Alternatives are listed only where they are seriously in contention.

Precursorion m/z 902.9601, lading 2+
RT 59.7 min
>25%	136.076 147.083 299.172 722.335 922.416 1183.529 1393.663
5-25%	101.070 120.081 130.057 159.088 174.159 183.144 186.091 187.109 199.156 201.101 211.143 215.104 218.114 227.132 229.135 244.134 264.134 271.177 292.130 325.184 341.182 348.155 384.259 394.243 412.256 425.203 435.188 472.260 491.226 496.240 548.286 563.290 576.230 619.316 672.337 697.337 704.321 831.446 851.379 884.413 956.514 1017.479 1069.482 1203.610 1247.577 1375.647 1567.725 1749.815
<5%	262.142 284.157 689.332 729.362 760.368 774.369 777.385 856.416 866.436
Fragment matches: 101.070 [a1], 120.081 [immonium F], 136.076 [immonium Y], 211.143 [int. LP], 262.142 [y2], 271.177 [a3], 299.172 [b3], 348.155 [int. FAE], 384.259 [a4], 394.243 [b4-H2O], 412.256 [b4], 425.203 [y3], 472.260 [int. PLNF], 496.240 [y4], 576.230 [int. PEAYD], 672.337 [int. PLNFAE], 697.337 [y12(2+)], 704.321 [y6-H2O], 722.335 [y6], 851.379 [y7], 922.416 [y8], 1069.482 [y9], 1183.529 [y10], 1375.647 [y12-H2O], 1393.663 [y12]
ID: QGLLPLNFAEPEAYDK
Probability correct: 99%
Lower-ranked matches: none close
Modifications: none
Molecular formula: C83H125N19O26
Calculated monoisotopic mass: 1803.9043 Da
Share of listed intensity explained: 59%
Bonds covered: 10 of 15
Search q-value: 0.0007
Measured neutral mass: 1803.906 Da
Stretches of unproven order: Q1-L3, P5-L6, P11-E12, D15-K16

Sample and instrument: Protease used: trypsin.